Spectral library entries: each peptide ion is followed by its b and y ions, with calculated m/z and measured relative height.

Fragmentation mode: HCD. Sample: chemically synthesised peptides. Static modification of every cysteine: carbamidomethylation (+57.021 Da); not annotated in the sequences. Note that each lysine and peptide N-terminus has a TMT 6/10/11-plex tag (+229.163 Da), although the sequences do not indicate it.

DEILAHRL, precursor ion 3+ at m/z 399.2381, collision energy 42
132.102 60 y1
213.135 80 y3 2+
248.653 20 y4 2+
288.203 110 y2
345.197 959 b1
425.262 150 y3
474.240 999 b2
496.299 420 y4
587.324 120 b3
609.383 120 y5
700.408 20 b4

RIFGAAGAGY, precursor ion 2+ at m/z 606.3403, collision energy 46
182.081 999 y1
239.103 549 y2
310.140 30 y3
386.271 300 b1
387.745 280 b5 2+
423.263 290 b6 2+
451.774 330 b7 2+
487.293 20 b8 2+
499.355 30 b2
646.424 50 b3
703.445 360 b4
774.482 320 b5
845.519 180 b6
902.541 320 b7
973.578 30 b8

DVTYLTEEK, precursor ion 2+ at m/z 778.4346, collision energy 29
345.197 869 b1
376.276 819 y1
444.266 699 b2
505.318 410 y2
545.313 509 b3
634.361 330 y3
708.377 759 b4
735.409 949 y4
821.461 719 b5
848.493 579 y5
922.508 370 b6
1011.556 579 y6
1051.551 440 b7
1112.604 999 y7
1180.594 699 b8
1211.672 659 y8

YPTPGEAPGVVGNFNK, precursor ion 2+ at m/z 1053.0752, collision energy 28
376.276 130 y1
393.234 999 b1
490.319 100 y2
580.835 70 y9 2+
591.334 450 b3
637.387 90 y3
751.430 40 y4
757.912 450 y13 2+
808.451 300 y5
856.962 559 y15 2+
874.451 300 b6
907.520 170 y6
945.488 380 b7
1006.588 30 y7
1063.610 40 y8
1099.562 20 b9
1160.662 569 y9
1198.631 80 b10
1231.700 240 y10
1297.699 80 b11
1417.764 40 y12
1468.763 30 b13
1514.816 300 y13
1615.864 30 y14
1712.917 250 y15

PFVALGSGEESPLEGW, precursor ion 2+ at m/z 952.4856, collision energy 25
205.097 120 y1
262.119 60 y2
391.161 100 y3
474.291 30 b2
573.360 120 b3
601.298 569 y5
644.397 160 b4
688.330 120 y6
757.481 230 b5
814.502 90 b6
901.534 140 b7
958.556 40 b8
1087.599 220 b9
1147.490 30 y11
1216.641 340 b10
1303.673 999 b11
1513.810 150 b13
1642.853 30 b14

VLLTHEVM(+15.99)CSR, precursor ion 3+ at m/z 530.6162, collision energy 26
175.119 150 y1
262.151 20 y2
329.239 40 b1
334.646 20 y5 2+
397.260 599 b5 2+
399.168 20 y6 2+
422.182 100 y3
442.323 80 b2
461.782 999 b6 2+
467.697 380 y7 2+
511.316 290 b7 2+
518.221 90 y8 2+
555.407 240 b3
569.217 280 y4
584.833 100 b8 2+
631.305 20 y10 2+
656.454 649 b4
668.285 509 y5
708.365 90 b10 2+
793.513 40 b5
797.328 509 y6
934.387 70 y7

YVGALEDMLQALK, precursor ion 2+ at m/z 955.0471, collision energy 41
376.276 649 y1
393.234 999 b1
489.360 320 y2
492.302 390 b2
549.323 420 b3
560.397 340 y3
620.361 519 b4
688.456 190 y4
733.445 230 b5
801.540 90 y5
862.487 140 b6
932.580 120 y6
977.514 659 b7
1047.607 50 y7
1108.555 200 b8
1176.650 30 y8
1221.639 100 b9
1289.734 20 y9
1349.697 70 b10
1360.771 10 y10
1417.792 30 y11
1420.734 30 b11
1516.861 20 y12

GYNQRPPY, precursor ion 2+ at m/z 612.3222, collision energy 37
182.081 70 y1
279.134 529 y2
376.187 999 y3
424.732 519 b5 2+
450.255 110 b2
473.259 50 b6 2+
521.785 40 b7 2+
532.288 60 y4
564.298 300 b3
660.346 40 y5
692.357 290 b4
774.389 30 y6
848.458 170 b5

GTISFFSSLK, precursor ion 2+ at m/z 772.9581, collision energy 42
287.192 370 b1
376.276 859 y1
388.239 999 b2
489.360 280 y2
501.323 529 b3
576.392 300 y3
588.355 799 b4
663.424 400 y4
735.424 430 b5
810.492 260 y5
882.492 250 b6
957.561 100 y6
969.524 180 b7
1044.593 170 y7
1056.556 120 b8
1157.677 50 y8
1169.640 30 b9
1258.724 20 y9